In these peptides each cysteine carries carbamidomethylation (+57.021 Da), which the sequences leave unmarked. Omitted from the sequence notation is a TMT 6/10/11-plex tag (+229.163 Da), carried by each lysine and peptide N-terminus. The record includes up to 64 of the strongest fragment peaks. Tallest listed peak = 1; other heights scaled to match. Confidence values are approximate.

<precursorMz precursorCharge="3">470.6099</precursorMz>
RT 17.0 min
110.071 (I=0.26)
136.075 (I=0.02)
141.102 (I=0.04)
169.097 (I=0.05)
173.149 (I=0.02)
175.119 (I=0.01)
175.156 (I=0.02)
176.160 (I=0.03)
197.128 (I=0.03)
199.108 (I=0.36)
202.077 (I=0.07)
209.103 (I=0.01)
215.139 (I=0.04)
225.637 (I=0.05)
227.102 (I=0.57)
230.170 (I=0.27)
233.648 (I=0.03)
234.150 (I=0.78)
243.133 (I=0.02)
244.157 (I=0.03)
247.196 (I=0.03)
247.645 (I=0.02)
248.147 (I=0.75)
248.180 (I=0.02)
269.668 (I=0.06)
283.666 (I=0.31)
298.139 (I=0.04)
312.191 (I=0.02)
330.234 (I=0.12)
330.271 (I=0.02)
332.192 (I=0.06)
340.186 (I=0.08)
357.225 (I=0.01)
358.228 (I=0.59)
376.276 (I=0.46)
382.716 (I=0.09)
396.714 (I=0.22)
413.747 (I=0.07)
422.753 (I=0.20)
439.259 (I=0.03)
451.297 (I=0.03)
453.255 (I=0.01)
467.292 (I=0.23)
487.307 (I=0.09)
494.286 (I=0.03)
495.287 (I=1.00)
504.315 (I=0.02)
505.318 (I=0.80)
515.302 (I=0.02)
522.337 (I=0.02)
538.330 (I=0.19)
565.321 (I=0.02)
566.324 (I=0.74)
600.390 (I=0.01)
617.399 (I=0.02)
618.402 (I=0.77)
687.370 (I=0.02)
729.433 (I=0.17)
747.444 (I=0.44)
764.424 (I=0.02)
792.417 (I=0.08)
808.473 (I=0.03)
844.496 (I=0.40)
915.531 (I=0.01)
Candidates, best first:
  QHAPEIEK: almost certain
Modified residues: only the fixed ones | Calculated monoisotopic mass: 1408.8080 Da | Precursor error: -0.1 ppm | Cleavages seen: 7 of 7 | Observed mass: 1408.808 Da | Residues whose order the peaks leave open: none
Peaks accounted for:
110.071,Imm-H
141.102,internal AP-CO
169.097,internal AP
199.108,internal PE-CO
209.103,internal HA
215.139,internal EI-CO
227.102,internal PE
230.170,tag ion
243.133,internal EI
244.157,y2-H2O++
248.147,b2++
283.666,b3++
298.139,internal APE
330.234,a1
332.192,b4++
340.186,internal PEI
358.228,b1
376.276,y1
396.714,b5++
413.747,y5-H2O++
422.753,y5++
453.255,b6++
467.292,a2
487.307,y2-H2O
495.287,b2
505.318,y2
538.330,a3
566.324,b3
600.390,y3-H2O
618.402,y3
729.433,y4-H2O
747.444,y4
764.424,a5
792.417,b5
844.496,y5
915.531,y6

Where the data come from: The sample material stems from Chryseobacterium sp. P567. Sample details: strain: WX1; material: cells; time: 24 h; medium: doxycycline degradation medium. Protease for the digest: trypsin. Fragment spectra were generated by HCD and measured on Orbitrap Exploris 480.